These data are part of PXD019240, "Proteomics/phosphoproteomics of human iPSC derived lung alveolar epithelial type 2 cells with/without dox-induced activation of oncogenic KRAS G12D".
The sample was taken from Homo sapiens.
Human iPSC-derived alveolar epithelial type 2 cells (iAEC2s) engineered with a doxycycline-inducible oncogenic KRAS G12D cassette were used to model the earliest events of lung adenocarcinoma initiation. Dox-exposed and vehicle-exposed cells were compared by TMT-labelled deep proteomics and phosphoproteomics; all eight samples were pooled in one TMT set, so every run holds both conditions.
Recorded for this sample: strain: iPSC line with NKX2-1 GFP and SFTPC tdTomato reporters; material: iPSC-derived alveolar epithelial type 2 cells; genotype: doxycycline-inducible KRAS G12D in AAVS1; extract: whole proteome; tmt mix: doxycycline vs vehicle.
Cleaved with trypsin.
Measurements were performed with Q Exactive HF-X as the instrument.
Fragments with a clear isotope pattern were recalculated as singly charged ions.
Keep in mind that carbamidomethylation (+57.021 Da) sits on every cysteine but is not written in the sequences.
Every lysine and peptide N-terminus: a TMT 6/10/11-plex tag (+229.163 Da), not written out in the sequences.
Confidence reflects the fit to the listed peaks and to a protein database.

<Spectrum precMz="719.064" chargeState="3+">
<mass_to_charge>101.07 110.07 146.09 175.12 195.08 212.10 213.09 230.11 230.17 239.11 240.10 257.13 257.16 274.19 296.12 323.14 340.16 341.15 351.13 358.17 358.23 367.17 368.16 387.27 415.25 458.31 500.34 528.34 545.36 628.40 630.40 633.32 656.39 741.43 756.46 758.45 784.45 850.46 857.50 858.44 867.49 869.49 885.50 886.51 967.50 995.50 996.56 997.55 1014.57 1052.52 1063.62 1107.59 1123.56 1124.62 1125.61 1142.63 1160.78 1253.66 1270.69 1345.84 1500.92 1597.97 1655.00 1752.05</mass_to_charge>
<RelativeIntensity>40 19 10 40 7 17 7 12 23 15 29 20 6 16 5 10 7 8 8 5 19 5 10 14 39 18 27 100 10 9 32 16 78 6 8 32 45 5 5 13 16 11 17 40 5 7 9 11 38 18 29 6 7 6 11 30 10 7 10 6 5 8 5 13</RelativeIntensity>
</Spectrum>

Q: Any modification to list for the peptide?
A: No, there is none to report.

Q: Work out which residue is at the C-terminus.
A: Arginine (R)

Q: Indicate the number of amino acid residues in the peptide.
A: Number of residues: 17.

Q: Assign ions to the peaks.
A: 175.12 y1 | 274.19 y2 | 387.27 y3 | 458.31 y4 | 630.40 y6 | 758.45 y7 | 886.51 y8 | 1014.57 y9 | 1142.63 y10 | 1270.69 y11 | 358.23 b1 | 415.25 b2 | 528.34 b3 | 656.39 b4 | 784.45 b5 | 885.50 b6 | 257.16 y2-NH3 | 741.43 y7-NH3 | 869.49 y8-NH3 | 996.56 y9-H2O | 997.55 y9-NH3 | 1124.62 y10-H2O | 1125.61 y10-NH3 | 1253.66 y11-NH3 | 867.49 b6-H2O | 500.34 a3 | 628.40 a4 | 756.46 a5 | 857.50 a6 | 212.10 internal QT-H2O | 230.11 internal QT | 257.13 internal QQ | 340.16 internal QQT-H2O | 358.17 internal QQT | 101.07 imm(Q) | 230.17 intact tag

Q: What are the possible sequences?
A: QGLQQTQQQQQTAALVR
Conf.: almost certain